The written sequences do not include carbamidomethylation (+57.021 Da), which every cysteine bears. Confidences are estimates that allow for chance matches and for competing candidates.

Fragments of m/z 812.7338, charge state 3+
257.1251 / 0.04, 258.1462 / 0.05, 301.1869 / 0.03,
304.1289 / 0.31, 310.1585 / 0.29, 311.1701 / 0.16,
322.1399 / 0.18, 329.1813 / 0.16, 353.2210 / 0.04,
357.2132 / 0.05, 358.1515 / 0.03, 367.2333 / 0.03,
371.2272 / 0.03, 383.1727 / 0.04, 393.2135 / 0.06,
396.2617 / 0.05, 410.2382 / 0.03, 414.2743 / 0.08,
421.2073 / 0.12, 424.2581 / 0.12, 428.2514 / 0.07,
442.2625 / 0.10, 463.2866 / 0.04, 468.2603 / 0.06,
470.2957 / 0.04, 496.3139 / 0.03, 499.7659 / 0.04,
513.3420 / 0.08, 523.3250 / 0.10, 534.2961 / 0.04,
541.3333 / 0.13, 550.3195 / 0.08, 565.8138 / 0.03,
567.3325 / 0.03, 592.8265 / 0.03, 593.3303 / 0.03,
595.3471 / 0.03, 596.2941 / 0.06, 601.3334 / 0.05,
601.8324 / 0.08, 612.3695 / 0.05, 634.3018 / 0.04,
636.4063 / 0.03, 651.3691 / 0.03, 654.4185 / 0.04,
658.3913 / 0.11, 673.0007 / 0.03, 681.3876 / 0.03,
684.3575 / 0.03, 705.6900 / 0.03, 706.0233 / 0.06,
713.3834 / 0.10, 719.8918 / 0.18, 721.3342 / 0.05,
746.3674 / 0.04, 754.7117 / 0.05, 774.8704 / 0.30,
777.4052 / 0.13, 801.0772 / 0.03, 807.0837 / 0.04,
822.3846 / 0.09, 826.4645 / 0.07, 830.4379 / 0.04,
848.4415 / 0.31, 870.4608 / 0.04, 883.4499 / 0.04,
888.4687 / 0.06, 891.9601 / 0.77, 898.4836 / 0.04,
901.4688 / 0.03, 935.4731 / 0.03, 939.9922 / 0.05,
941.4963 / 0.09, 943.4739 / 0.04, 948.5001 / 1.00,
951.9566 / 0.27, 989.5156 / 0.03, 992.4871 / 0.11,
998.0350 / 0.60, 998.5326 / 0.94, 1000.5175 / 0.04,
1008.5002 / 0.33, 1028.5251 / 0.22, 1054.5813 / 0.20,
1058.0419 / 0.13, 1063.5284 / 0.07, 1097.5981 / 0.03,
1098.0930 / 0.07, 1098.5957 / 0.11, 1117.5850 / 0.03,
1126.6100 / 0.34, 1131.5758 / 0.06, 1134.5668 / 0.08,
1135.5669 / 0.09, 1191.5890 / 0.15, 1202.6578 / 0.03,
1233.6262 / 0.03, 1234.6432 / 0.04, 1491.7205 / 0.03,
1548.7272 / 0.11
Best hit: SSFVLK(+226.08)GGGWYSDLYSSTKK
Est. probability: 90%
Calculated monoisotopic mass: 2435.1831 Da
Error: -1.5 ppm
Bonds covered: 13 of 19
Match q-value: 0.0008
Protein match: Zinc ribbon domain-containing protein (HNV28_26150, A0A7Y4IM41)
Residues whose order the peaks leave open: G8-W10, S17-K20
Peaks accounted for: {"b_3-H2O": 304.1289, "b_3": 322.1399, "internal GGGW": 358.1515, "a_4": 393.2135, "b_4": 421.2073, "y_4": 463.2866, "b_5": 534.2961, "y_5": 550.3195, "internal VLK(+226.08)": 567.3325, "y_10^2": 596.2941, "y_17^3": 705.6900, "y_17^3 isotope": 706.0233, "y_6": 713.3834, "y_13^2": 746.3674, "y_18^3": 754.7117, "y_14^2": 774.8704, "y_7": 826.4645, "b_6-H2O": 870.4608, "b_6": 888.4687, "y_8": 941.4963, "y_15^2": 951.9566, "y_16^2": 1008.5002, "y_9": 1028.5251, "y_17^2": 1058.0419, "y_18^2": 1131.5758, "y_10": 1191.5890, "y_13": 1491.7205, "y_14": 1548.7272}

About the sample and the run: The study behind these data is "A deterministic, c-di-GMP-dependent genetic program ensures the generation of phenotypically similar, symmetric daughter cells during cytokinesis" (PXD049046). The material is from Myxococcus xanthus. Sample conditions: material: cells; treatment: biotin 100 µM and cephalexin 35 µg/ml; time: 4 h; medium: 1% CTT liquid medium; extract: streptavidin enrichment of biotinylated proteins, on-bead tryptic digest. Peptides were produced with trypsin as the protease. The mass spectrometer used was Orbitrap Exploris 480, with HCD as the fragmentation method.